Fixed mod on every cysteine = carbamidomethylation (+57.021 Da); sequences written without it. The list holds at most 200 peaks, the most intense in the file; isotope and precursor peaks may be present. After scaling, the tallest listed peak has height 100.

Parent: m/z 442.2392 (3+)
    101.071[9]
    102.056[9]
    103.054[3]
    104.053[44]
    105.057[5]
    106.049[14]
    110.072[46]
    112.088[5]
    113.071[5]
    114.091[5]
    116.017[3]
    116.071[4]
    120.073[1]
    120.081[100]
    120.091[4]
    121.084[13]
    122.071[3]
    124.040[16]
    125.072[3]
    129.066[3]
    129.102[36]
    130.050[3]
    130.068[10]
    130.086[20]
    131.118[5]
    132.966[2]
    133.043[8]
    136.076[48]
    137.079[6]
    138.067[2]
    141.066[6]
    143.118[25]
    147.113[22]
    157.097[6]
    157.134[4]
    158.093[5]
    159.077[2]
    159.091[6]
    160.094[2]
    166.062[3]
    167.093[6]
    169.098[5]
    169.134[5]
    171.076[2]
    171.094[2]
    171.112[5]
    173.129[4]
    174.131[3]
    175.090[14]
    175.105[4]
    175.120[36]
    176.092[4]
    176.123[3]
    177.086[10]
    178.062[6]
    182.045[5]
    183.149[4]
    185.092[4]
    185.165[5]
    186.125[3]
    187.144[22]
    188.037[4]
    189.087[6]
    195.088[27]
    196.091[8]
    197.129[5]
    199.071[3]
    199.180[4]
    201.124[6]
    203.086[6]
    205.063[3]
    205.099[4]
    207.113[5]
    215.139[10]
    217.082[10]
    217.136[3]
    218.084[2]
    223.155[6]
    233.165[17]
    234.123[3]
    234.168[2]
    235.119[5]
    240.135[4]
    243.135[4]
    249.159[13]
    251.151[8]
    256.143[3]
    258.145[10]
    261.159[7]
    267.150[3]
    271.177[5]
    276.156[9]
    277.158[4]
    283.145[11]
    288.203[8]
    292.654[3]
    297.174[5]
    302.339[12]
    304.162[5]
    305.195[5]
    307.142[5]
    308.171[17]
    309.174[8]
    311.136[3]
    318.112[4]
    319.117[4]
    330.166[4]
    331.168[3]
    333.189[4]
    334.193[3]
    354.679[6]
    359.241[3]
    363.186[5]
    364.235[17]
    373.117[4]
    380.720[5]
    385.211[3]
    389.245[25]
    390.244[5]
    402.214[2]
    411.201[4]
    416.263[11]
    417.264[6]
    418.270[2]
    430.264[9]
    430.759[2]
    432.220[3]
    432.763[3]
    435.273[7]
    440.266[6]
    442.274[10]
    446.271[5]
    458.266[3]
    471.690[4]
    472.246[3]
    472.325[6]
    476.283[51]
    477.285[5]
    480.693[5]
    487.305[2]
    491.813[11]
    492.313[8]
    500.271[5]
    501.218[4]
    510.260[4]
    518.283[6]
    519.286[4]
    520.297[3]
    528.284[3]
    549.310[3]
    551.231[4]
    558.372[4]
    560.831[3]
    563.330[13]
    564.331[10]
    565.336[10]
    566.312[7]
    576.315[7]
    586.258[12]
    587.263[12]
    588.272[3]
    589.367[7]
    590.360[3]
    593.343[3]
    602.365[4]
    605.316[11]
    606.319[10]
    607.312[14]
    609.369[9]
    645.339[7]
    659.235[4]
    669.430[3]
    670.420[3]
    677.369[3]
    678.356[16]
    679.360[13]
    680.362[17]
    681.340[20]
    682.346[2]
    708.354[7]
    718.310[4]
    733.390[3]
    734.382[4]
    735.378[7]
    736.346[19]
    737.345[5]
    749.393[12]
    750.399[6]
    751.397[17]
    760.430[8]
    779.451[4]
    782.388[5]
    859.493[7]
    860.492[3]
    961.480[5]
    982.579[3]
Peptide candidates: {"LLHPDCLSTIR": "99%"}
PTMs: only the fixed ones
Elemental formula: C57H97N17O17S
Theoretical neutral mass: 1323.6969 Da
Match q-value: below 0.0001
Precursor neutral mass: 1323.696 Da
Residues the ladder does not order: L1-H3, P4-D5, S8-T9
Peak labels: y1 175.120 | y2 288.203 | y4 476.283 | y5 589.367 | y6 749.393 | y8 961.480 | b3 364.235 | b5 576.315 | b6 736.346 | y1-NH3 158.093 | y2-NH3 271.177 | y3-H2O++ 186.125 | a2 199.180 | a6 708.354 | imm(H) 110.072 | imm(R-NH3) 112.088 | imm(C(cam)) 133.043 | y1 13C 176.123 | y4 13C 477.285 | b6 13C 737.345 | y6 13C 750.399
Probable second peptide in the scan: MADFGLAR (2+), giving b2 203.086 | b3 318.112 | y3 359.241 | y4 416.263 | y5 563.330 | y6 678.356

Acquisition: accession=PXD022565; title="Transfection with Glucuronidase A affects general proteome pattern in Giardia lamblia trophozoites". The sample analysed here came from Giardia duodenalis assemblage B. The study tests how stable transfection with a plasmid expressing a foreign gene (E. coli glucuronidase A, GusA, with a puromycin resistance marker) changes the whole proteome of Giardia lamblia WBC6 trophozoites. Untransfected and GusA-transfected trophozoites were compared by label-free shotgun proteomics with three biological replicates each and three repeat injections. Trophozoite pellets lysed in 8 M urea, reduced, alkylated, acetone precipitated, trypsin digested; 500 ng injected in triplicate on EASY-nLC 1000 C18 60 min gradient, Q Exactive HF, top-15 data-dependent acquisition. Digestion was done with trypsin. Which instrument and fragmentation? Q Exactive HF and HCD.